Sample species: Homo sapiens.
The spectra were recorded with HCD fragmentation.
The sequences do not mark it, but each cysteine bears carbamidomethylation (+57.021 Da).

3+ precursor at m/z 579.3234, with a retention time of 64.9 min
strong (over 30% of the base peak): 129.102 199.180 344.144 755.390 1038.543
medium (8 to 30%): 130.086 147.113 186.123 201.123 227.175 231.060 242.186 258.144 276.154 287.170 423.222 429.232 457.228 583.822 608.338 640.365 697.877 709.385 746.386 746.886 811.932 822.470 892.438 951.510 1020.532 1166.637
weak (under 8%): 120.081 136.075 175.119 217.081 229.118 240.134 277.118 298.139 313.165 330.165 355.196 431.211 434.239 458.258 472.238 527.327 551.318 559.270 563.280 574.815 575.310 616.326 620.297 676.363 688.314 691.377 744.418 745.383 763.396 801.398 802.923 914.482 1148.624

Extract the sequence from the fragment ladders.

The neutral mass is 1734.948 Da for the 3+ precursor at m/z 579.3234.

Starting from water plus a proton (19.018), the y series reads from the C-terminus:
y1 147.113: +128.095 = K
y2 276.154: +129.041 = E
y3 423.222: +147.068 = F
y4 551.318: +128.096 = K
y5 608.338: +57.020 = G
y6 709.385: +101.047 = T
y7 822.470: +113.085 = L/I
y8 951.510: +129.040 = E
y9 1038.543: +87.033 = S
y10 1166.637: +128.094 = K
Whole peptide (MH+) minus the last y ion: 569.32 = unidentified residues

Starting from a proton (1.007), the b series reads from the N-terminus:
b2 227.175: +226.168 = maybe L/I + L/I
b4 457.228: +230.053 = maybe D + D
b(n) 914.482: +457.254 = unidentified residues

b 457.228 plus y 1166.637 differs from the neutral mass plus two protons by 113.10 = L/I

Partial sequence: [226.168][230.053]LKSELTGKFEK. Mass does not tell L from I, so L stands for either.

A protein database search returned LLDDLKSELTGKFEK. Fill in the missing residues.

226.168: LL, 226.168 by calculation
230.053: DD, 230.054 by calculation
Peptide mass: 1734.940 Da (calculated).

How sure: 99%
Fragment annotation: 120.081 (Imm-F), 129.102 (y(1)-H2O), 130.086 (y(1)-NH3), 147.113 (y(1)), 186.123 (int GK), 199.180 (a(2)), 201.123 (int LD-CO), 217.081 (int SE), 227.175 (b(2)), 229.118 (int LD), 231.060 (int DD), 242.186 (int LK), 258.144 (y(2)-H2O), 276.154 (y(2)), 277.118 (int FE), 287.170 (int TGK), 330.165 (int SEL), 344.144 (int LDD), 355.196 (y(6) 2+), 423.222 (y(3)), 429.232 (a(4)), 431.211 (int SELT), 434.239 (int TGKF), 457.228 (b(4)), 458.258 (int LKSE), 472.238 (int DDLK), 551.318 (y(4)), 574.815 (y(10)-H2O 2+), 575.310 (y(10)-NH3 2+), 583.822 (y(10) 2+), 608.338 (y(5)), 640.365 (y(11) 2+), 691.377 (y(6)-H2O), 697.877 (y(12) 2+), 709.385 (y(6)), 746.386 (y(13)-H2O 2+), 746.886 (y(13)-H2O 2+ 13C), 755.390 (y(13) 2+), 802.923 (y(14)-H2O 2+), 811.932 (y(14) 2+), 822.470 (y(7)), 914.482 (b(8)), 951.510 (y(8)), 1020.532 (y(9)-H2O), 1038.543 (y(9)), 1148.624 (y(10)-H2O), 1166.637 (y(10))